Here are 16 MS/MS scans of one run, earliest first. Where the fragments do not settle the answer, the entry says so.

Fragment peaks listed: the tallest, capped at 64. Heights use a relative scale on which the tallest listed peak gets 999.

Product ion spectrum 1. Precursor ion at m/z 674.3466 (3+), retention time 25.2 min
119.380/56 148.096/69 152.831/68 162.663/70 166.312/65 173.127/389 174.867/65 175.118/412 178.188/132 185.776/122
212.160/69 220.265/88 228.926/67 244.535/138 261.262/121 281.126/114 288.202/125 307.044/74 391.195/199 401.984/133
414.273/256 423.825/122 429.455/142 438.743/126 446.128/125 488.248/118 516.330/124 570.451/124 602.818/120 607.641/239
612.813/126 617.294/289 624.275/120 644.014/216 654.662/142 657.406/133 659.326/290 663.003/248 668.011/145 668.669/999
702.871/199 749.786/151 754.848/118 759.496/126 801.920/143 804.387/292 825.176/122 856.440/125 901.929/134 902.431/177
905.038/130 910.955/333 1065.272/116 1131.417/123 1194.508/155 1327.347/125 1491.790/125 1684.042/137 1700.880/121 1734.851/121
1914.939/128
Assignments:
175.118 → y1 +R
391.195 → y3 +SE
617.294 → y5 +PE
1194.508 → y9
754.848 → y12^2 +GTR
804.387 → y13^2 +V
910.955 → y15^2 +GK[Dimethyl]
607.641 → y15^3
414.273 → b4
702.871 → b12^2
856.440 → y7-H2O
902.431 → y15-NH3^2
173.127 → a2
668.669 → parent-NH3^3
Candidate: SLGK[Dimethyl]VGTRC[Carbamidomethyl]C[Carbamidomethyl]TK[Dimethyl]PESER
Match confidence: 0.40
Not ruled out: other (0.60)

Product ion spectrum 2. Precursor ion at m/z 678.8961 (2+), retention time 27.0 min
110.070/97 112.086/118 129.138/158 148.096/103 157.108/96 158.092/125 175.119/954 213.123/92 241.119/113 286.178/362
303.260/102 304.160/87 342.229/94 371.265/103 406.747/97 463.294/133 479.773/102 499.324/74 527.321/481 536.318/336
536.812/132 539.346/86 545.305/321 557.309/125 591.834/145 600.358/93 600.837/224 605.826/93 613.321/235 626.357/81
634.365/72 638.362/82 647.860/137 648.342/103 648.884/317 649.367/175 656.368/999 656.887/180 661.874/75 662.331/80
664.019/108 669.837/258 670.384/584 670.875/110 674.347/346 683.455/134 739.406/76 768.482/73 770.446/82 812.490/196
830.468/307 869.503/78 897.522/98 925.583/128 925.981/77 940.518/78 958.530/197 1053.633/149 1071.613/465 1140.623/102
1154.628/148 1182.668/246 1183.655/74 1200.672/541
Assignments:
175.119 → y1 +R
304.160 → y2 +E
545.305 → y4 +LQ
674.347 → y5 +E
830.468 → y6 +K[Dimethyl]
958.530 → y7 +Q
479.773 → y7^2
1071.613 → y8 +L
536.318 → y8^2
1200.672 → y9 +E
600.837 → y9^2
286.178 → b2 +[Dimethyl]-KE
527.321 → b4 +LQ
683.455 → b5 +K[Dimethyl]
342.229 → b5^2
812.490 → b6 +E
406.747 → b6^2
925.583 → b7 +L
463.294 → b7^2
1053.633 → b8 +Q
1182.668 → b9 +E
591.834 → b9^2
157.108 → y1-H2O
158.092 → y1-NH3
940.518 → y7-H2O
1183.655 → y9-NH3
129.138 → a1
371.265 → a3
499.324 → a4
670.384 → parent-NH3^2
112.086 → immonium R-NH3
Candidate: [Dimethyl]-KELQK[Dimethyl]ELQER
Match confidence: 0.55
Not ruled out: K[Dimethyl]ELQK[Dimethyl]ELQER (0.35)
The peaks do not settle the modification site.

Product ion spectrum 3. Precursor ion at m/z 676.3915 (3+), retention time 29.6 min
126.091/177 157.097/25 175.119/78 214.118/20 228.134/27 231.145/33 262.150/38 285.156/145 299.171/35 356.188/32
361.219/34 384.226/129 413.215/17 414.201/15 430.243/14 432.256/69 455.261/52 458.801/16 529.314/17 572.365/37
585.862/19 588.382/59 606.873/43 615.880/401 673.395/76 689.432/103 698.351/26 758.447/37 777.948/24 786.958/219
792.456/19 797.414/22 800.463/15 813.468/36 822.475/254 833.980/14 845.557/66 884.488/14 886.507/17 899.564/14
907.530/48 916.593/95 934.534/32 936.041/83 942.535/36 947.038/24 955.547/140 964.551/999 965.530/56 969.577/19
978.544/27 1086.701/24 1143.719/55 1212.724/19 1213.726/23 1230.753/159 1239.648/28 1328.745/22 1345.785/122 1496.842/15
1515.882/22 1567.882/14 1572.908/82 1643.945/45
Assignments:
1515.882 → y12
758.447 → y12^2
1643.945 → y13 +Q
822.475 → y13^2
886.507 → y14^2 +Q
936.041 → y15^2 +V
157.097 → b2 +GV
384.226 → b4 +VQ
884.488 → b15^2
Candidate: GVVQQVK[Dimethyl]GHYR[Dimethyl]QAM[Oxidation]LLK
Match confidence: 0.20
Not ruled out: GVVQQVK[Dimethyl]GHYRQAM[Oxidation]LLK[Dimethyl] (0.15); other (0.65)
The peaks do not settle the modification site.

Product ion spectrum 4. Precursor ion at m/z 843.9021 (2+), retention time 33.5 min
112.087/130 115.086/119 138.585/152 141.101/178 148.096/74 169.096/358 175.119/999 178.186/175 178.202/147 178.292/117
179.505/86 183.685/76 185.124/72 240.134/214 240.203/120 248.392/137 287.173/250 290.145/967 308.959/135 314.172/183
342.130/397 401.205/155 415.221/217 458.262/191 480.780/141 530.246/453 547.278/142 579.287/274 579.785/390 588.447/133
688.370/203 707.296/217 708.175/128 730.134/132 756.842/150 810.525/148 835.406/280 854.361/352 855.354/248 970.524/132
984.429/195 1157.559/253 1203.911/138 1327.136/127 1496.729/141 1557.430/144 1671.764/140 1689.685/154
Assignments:
175.119 → y1 +R
290.145 → y2 +D
707.296 → y6
854.361 → y7 +F
1157.559 → y9 +FK[Dimethyl]
579.287 → y9^2
415.221 → b3 +EEK[Dimethyl]
530.246 → b4 +D
756.842 → b12^2
401.205 → internal-EK[Dimethyl]D
112.087 → immonium R-NH3
579.785 → y9^2 iso1
Candidate: EEK[Dimethyl]DFK[Dimethyl]FSSQDDR
Match confidence: 0.85
Not ruled out: other (0.15)
PTMs: dimethylation on K3 and dimethylation on K6
Matched intensity: 44%

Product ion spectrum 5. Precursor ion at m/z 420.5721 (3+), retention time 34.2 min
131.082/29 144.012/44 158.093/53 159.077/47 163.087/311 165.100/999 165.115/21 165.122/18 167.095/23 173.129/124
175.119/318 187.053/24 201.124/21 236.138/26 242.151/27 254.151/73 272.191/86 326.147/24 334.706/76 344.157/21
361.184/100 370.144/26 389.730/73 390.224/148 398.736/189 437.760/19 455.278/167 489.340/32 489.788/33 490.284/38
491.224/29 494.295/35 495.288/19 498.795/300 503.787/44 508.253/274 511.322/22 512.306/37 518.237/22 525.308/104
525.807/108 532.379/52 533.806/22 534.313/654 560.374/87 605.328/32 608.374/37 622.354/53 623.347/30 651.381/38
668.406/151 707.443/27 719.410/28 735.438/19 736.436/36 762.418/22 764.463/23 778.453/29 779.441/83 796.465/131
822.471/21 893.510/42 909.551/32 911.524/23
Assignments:
175.119 → y1 +R
361.184 → y3 +GE
508.253 → y4 +F
668.406 → y5 +K[Dimethyl:2H(4)]
334.706 → y5^2
796.465 → y6 +Q
398.736 → y6^2
909.551 → y7 +I
455.278 → y7^2
498.795 → y8^2 +S
534.313 → y9^2 +A
158.093 → y1-NH3
344.157 → y3-NH3
491.224 → y4-NH3
651.381 → y5-NH3
778.453 → y6-H2O
779.441 → y6-NH3
389.730 → y6-H2O^2
390.224 → y6-NH3^2
489.788 → y8-H2O^2
490.284 → y8-NH3^2
525.308 → y9-H2O^2
735.438 → b6-NH3
165.100 → a1
236.138 → a2
131.082 → internal-AS-CO
159.077 → internal-AS
173.129 → internal-SI-CO
201.124 → internal-SI
242.151 → internal-IQ
494.295 → internal-K[Dimethyl:2H(4)]FGE
525.807 → y9-H2O^2 iso1
Candidate: [Dimethyl:2H(4)]-C[Carbamidomethyl]ASIQK[Dimethyl:2H(4)]FGER
Match confidence: 0.45
Not ruled out: [Dimethyl:2H(4)]-C[Carbamidomethyl]ASLQK[Dimethyl:2H(4)]FGER (0.45)
I/L variants: identical fragment masses.

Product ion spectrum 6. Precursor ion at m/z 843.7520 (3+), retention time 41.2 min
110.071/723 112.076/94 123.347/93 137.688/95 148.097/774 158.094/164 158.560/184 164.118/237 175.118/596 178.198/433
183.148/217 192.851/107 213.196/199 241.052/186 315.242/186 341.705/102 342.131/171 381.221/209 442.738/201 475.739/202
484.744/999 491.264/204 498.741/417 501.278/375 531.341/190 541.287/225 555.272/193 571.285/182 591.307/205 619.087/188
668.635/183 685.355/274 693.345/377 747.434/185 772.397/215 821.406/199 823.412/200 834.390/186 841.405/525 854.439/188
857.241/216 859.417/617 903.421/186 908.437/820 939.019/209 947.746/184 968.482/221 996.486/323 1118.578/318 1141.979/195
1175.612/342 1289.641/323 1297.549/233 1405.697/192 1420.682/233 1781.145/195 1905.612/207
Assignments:
175.118 → y1 +R
491.264 → y4 +SQT
693.345 → y6 +TT
821.406 → y7 +Q
908.437 → y8 +S
1118.578 → y10 +PI
1175.612 → y11 +G
1289.641 → y12 +N
1420.682 → y13 +M
685.355 → b6
772.397 → b7 +S
859.417 → b8 +S
996.486 → b9 +H
498.741 → b9^2
555.272 → b10^2 +L
158.094 → y1-NH3
841.405 → b8-H2O
968.482 → a9
110.071 → immonium H
Candidate: VQEGK[Dimethyl]DSSHLMNGPISQTTSQTR
Match confidence: 0.80
Not ruled out: other (0.20)

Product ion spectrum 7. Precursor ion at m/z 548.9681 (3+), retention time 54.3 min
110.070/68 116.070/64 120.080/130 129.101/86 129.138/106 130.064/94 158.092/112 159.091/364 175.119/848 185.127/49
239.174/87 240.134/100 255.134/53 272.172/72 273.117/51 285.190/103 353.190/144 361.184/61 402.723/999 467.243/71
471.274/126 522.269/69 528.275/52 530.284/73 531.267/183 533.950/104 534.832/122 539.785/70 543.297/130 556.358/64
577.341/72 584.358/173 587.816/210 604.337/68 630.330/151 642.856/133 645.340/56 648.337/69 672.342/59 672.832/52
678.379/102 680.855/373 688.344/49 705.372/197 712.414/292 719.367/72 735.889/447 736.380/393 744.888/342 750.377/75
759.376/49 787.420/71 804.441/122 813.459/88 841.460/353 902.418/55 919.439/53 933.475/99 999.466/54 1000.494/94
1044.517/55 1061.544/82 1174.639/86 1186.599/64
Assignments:
175.119 → y1 +R
361.184 → y3 +AD
705.372 → y6 +K[Dimethyl]GM
353.190 → y6^2
804.441 → y7 +V
402.723 → y7^2
933.475 → y8 +E
467.243 → y8^2
1061.544 → y9 +Q
531.267 → y9^2
1174.639 → y10 +L
587.816 → y10^2
680.855 → y11^2 +W
744.888 → y12^2 +Q
285.190 → b2 +K[Dimethyl]Q
471.274 → b3 +W
584.358 → b4 +L
712.414 → b5 +Q
841.460 → b6 +E
577.341 → b9^2 +VK[Dimethyl]G
642.856 → b10^2 +M
678.379 → b11^2 +A
735.889 → b12^2 +D
158.092 → y1-NH3
273.117 → y2-NH3
688.344 → y6-NH3
787.420 → y7-NH3
1044.517 → y9-NH3
522.269 → y9-H2O^2
672.342 → y11-NH3^2
736.380 → y12-NH3^2
129.138 → a1
556.358 → a4
813.459 → a6
543.297 → parent-NH3^3
159.091 → immonium W
Candidate: K[Dimethyl]QWLQEVK[Dimethyl]GMADR
Match confidence: 0.85
Not ruled out: other (0.15)
PTMs: dimethylation on K1 and dimethylation on K8
Matched intensity: 77%

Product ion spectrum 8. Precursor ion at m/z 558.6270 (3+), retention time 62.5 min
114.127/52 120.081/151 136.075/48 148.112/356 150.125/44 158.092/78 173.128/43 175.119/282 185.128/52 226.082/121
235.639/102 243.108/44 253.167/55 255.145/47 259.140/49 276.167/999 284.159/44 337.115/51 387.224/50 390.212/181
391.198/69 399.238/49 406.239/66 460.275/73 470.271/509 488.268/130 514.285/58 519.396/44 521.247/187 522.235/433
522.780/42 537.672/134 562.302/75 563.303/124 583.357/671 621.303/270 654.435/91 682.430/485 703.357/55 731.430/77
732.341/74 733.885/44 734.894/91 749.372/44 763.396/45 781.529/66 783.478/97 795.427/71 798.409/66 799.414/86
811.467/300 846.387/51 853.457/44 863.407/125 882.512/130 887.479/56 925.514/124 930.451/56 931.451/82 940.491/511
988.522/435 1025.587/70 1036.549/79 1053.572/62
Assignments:
175.119 → y1 +R
276.167 → y2 +T
391.198 → y3 +D
522.235 → y4 +M
621.303 → y5 +V
749.372 → y6 +Q
863.407 → y7 +N
470.271 → b4
235.639 → b4^2
583.357 → b5 +I
682.430 → b6 +V
811.467 → b7 +E
406.239 → b7^2
925.514 → b8 +N
1053.572 → b9 +Q
158.092 → y1-NH3
259.140 → y2-NH3
732.341 → y6-NH3
846.387 → y7-NH3
253.167 → b2-NH3
1036.549 → b9-NH3
654.435 → a6
783.478 → a7
243.108 → internal-NQ
Candidate: IRAD[Methyl]IVENQVMDTR
Match confidence: 0.85
Not ruled out: other (0.15)
PTMs: methylation on D4
Matched intensity: 55%

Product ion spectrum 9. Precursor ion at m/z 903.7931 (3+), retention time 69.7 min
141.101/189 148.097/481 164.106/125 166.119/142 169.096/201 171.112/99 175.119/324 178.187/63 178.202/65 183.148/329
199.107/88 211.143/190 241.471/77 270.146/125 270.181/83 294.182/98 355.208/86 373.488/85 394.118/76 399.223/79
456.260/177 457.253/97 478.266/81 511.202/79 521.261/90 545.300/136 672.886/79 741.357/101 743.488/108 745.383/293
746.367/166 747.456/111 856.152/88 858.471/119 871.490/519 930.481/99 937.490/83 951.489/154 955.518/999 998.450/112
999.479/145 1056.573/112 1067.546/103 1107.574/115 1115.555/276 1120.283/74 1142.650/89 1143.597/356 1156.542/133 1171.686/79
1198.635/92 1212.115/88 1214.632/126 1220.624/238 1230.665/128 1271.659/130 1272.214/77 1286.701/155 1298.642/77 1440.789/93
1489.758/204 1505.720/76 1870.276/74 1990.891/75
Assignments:
175.119 → y1 +R
545.300 → y4 +QIE
745.383 → y6 +AE
858.471 → y7 +I
955.518 → y8 +P
478.266 → y8^2
1056.573 → y9 +T
1143.597 → y10 +S
1214.632 → y11 +A
1489.758 → y14 +SST
1115.555 → y21^2
169.096 → b2 +AP
270.146 → b3 +T
1220.624 → b12
1298.642 → y12-NH3
1212.115 → y23-NH3^2
141.101 → a2
171.112 → internal-PT-CO
183.148 → internal-PI-CO
199.107 → internal-PT
211.143 → internal-PI
355.208 → internal-PTR
399.223 → internal-STPI
Candidate: APTPIPTRSPSDSSTASTPIAEQIER
Match confidence: 0.90
PTMs: none
Matched intensity: 49%

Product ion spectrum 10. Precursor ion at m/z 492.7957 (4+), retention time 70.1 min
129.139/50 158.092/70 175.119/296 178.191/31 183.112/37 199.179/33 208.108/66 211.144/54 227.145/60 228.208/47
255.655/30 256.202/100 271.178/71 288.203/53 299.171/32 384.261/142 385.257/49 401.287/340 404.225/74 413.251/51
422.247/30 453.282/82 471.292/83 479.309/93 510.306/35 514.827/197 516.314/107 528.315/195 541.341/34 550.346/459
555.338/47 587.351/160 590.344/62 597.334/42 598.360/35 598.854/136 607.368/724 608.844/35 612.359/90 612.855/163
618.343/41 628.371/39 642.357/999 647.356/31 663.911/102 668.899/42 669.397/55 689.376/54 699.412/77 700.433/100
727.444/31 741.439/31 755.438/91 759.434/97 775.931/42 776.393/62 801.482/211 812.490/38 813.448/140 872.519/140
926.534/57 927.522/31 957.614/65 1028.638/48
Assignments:
175.119 → y1 +R
288.203 → y2 +I
401.287 → y3 +I
516.314 → y4 +D
587.351 → y5 +A
700.433 → y6 +I
801.482 → y7 +T
957.614 → y8 +K[Dimethyl]
479.309 → y8^2
1028.638 → y9 +A
514.827 → y9^2
550.346 → y10^2 +A
607.368 → y11^2 +N
663.911 → y12^2 +I
256.202 → b2 +K[Dimethyl]V
384.261 → b3 +Q
471.292 → b4 +S
528.315 → b5 +G
642.357 → b6 +N
755.438 → b7 +I
158.092 → y1-NH3
271.178 → y2-NH3
541.341 → y10-H2O^2
598.360 → y11-H2O^2
598.854 → y11-NH3^2
453.282 → b4-H2O
227.145 → b4-H2O^2
510.306 → b5-H2O
255.655 → b5-H2O^2
775.931 → b15-NH3^2
129.139 → a1
228.208 → a2
727.444 → a7
299.171 → internal-INA
413.251 → internal-NAAK[Dimethyl]
Candidate: K[Dimethyl]VQSGNINAAK[Dimethyl]TIADIIR
Match confidence: 0.85
Not ruled out: other (0.15)
PTMs: dimethylation on K1 and dimethylation on K11
Matched intensity: 75%

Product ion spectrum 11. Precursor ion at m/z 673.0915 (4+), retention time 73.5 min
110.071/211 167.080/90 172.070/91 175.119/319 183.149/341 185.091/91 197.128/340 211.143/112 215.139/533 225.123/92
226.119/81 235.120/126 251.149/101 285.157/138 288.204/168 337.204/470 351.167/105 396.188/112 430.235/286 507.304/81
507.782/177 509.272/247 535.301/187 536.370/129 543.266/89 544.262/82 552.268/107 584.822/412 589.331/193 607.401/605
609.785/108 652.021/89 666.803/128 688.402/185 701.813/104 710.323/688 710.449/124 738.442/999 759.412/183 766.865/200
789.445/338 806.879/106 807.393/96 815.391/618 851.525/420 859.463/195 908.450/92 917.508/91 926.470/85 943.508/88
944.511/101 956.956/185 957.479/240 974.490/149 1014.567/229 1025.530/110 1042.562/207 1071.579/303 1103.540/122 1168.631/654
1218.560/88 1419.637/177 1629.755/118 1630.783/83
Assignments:
175.119 → y1 +R
337.204 → y5^2
859.463 → y7 +AD
430.235 → y7^2
974.490 → y8 +D
1103.540 → y9 +E
552.268 → y9^2
1218.560 → y10 +D
609.785 → y10^2
666.803 → y11^2 +N
1419.637 → y12 +S
710.323 → y12^2
766.865 → y13^2 +I
1629.755 → y14 +P
815.391 → y14^2
908.450 → y16^2 +SV
956.956 → y17^2 +P
543.266 → y9-H2O^2
701.813 → y12-NH3^2
806.879 → y14-NH3^2
225.123 → b2-H2O
396.188 → b4-H2O
509.272 → b5-H2O
759.412 → b7-H2O
943.508 → b9-H2O
1042.562 → b10-H2O
215.139 → a2
167.080 → internal-PS-H2O
172.070 → internal-GN
183.149 → internal-PI-CO
185.091 → internal-PS
197.128 → internal-VP
211.143 → internal-PI
235.120 → internal-HP
251.149 → internal-LH
285.157 → internal-IGN
110.071 → immonium H
944.511 → b9-H2O iso1
Candidate: EIGNLLHPSVPISNDEDADNK[Dimethyl]VER
Match confidence: 0.85
Not ruled out: other (0.15)
PTMs: dimethylation on K21
Matched intensity: 55%

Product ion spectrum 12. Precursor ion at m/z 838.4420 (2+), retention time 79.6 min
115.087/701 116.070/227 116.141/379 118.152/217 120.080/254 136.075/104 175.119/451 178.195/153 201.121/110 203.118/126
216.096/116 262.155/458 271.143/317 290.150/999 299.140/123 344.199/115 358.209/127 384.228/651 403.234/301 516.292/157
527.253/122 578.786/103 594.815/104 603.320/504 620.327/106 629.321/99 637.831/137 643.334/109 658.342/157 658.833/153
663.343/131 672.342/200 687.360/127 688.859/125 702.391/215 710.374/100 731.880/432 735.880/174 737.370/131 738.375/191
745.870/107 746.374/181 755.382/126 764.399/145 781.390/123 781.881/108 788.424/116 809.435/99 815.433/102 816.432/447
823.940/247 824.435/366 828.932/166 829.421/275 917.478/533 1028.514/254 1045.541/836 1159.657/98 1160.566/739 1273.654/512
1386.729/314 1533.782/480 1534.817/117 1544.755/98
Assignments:
175.119 → y1 +R
516.292 → y5
603.320 → y6 +S
702.391 → y7 +V
816.432 → y8 +N
917.478 → y9 +T
1045.541 → y10 +Q
1160.566 → y11 +D
1273.654 → y12 +L
1386.729 → y13 +I
1533.782 → y14 +F
290.150 → b2 +[Dimethyl]-NF
403.234 → b3 +I
1028.514 → y10-NH3
115.087 → a1
262.155 → a2
216.096 → internal-TN
271.143 → internal-AAQ
120.080 → immonium F
Candidate: [Dimethyl]-NFILDQTNVSAAAQR
Match confidence: 0.90
PTMs: dimethylation on the N-terminus
Matched intensity: 53%

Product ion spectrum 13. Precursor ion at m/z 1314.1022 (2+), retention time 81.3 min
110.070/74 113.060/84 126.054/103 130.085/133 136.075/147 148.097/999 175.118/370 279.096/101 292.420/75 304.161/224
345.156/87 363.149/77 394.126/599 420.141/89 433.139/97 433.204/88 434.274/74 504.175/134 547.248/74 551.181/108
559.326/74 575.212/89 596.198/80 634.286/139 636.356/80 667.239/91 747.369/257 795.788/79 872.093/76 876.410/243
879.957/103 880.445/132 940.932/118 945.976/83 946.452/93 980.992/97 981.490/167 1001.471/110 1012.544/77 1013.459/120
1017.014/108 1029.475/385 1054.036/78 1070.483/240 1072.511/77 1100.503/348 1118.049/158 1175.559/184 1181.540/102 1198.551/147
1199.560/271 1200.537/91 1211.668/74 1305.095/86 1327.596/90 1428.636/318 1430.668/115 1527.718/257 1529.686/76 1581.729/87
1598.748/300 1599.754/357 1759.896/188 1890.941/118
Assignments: none made
Candidate: none found

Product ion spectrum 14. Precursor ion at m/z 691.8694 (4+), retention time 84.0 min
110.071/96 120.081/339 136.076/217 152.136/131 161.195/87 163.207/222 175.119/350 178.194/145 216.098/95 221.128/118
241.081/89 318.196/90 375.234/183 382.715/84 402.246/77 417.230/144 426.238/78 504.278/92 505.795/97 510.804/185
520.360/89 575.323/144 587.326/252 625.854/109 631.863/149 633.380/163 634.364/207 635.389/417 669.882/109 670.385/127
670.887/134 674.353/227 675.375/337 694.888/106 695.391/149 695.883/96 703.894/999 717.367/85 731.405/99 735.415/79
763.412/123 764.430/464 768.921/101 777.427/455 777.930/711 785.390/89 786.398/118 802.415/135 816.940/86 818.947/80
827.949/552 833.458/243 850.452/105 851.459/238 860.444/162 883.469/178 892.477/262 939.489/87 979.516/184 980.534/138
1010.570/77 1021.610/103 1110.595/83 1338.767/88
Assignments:
175.119 → y1 +R
375.234 → y3 +SL
504.278 → y4 +E
731.405 → y6 +NL
860.444 → y7 +E
510.804 → y8^2 +K[Dimethyl:2H(4)]
575.323 → y9^2 +E
631.863 → y10^2 +L
675.375 → y11^2 +S
703.894 → y12^2 +G
777.427 → y13^2 +F
827.949 → y14^2 +T
892.477 → y15^2 +E
694.888 → y12-H2O^2
768.921 → y13-NH3^2
818.947 → y14-H2O^2
883.469 → y15-H2O^2
216.098 → internal-SQ
120.081 → immonium F
695.391 → y12-H2O^2 iso1
777.930 → y13^2 iso1
Candidate: [Dimethyl:2H(4)]-K[Dimethyl:2H(4)]SLEDESQETFGSLEK[Dimethyl:2H(4)]ENLESLR
Match confidence: 0.90
PTMs: a deuterated dimethyl label on the N-terminus, a deuterated dimethyl label on K1 and a deuterated dimethyl label on K16
Matched intensity: 48%

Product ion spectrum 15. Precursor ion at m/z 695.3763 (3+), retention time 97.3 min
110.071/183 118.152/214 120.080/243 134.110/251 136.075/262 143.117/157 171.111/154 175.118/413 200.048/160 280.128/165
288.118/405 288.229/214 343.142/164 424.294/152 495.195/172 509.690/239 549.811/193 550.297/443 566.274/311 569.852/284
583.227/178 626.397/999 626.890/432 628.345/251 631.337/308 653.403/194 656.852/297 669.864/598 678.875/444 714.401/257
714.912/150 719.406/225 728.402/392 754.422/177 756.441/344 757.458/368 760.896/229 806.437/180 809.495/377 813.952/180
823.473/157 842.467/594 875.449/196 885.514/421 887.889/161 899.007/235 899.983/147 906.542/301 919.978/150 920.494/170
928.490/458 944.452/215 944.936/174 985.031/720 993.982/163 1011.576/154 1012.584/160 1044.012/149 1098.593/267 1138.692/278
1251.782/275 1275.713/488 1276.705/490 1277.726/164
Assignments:
288.229 → y2 +K[Dimethyl]I
757.458 → y6
885.514 → y8 +GA
1251.782 → y11 +PLK[Dimethyl]
626.397 → y11^2
756.441 → y13^2 +ME
813.952 → y14^2 +D
842.467 → y15^2 +G
899.007 → y16^2 +L
985.031 → y18^2 +GD
288.118 → b3 +[Dimethyl]-SGD
760.896 → b15-NH3^2
424.294 → internal-PLK[Dimethyl]G
Candidate: [Dimethyl]-SGDLGDMEPLK[Dimethyl]GAPLMQK[Dimethyl]I
Match confidence: 0.90
PTMs: dimethylation on the N-terminus, dimethylation on K11 and dimethylation on K18
Matched intensity: 28%

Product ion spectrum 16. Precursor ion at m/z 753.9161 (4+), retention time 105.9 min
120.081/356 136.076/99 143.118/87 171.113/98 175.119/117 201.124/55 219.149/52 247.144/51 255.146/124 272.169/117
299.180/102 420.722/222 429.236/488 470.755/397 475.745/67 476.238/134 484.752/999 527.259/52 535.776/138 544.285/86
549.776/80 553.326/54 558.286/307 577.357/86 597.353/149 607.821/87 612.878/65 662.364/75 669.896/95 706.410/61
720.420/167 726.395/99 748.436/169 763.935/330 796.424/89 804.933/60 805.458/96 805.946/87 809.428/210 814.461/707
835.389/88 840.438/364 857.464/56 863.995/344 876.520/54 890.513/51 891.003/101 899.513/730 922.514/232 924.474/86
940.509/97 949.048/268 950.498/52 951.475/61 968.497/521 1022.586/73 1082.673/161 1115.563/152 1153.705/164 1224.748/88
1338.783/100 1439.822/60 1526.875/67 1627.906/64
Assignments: none made
Candidate: none found

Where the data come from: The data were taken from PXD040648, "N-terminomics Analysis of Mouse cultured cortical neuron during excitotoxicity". The origin of the sample is Mus musculus. The study asks which neuronal proteins are proteolytically processed during glutamate-induced excitotoxicity, using N-terminomics (TAILS) on cultured mouse cortical neurons. Untreated neurons and neurons treated with 100 µM glutamate, with or without 20 µM calpeptin, for 30 or 240 min were differentially dimethyl-labelled and combined 1:1, in three biological replicates. These runs appear to be fractions of a calpeptin plus glutamate, 240 min, replicate 3 mix. RIPA lysates, acetone precipitation, reduction/alkylation, light/heavy formaldehyde dimethylation, 1:1 mixing, trypsin digestion, polyglycerol-aldehyde negative selection of N-terminal peptides (TAILS), SDB-RPS desalting, fractionation, LC-MS/MS on LTQ-Orbitrap. Sample details: strain: C57BL/6; material: primary cortical neurons (embryonic, 7 days in vitro); medium: neurobasal medium with B27; extract: N-terminal peptide enrichment (TAILS); fraction: fraction 2. The sample was digested using trypsin. For these measurements the instrument was LTQ Orbitrap and fragmentation was done by HCD.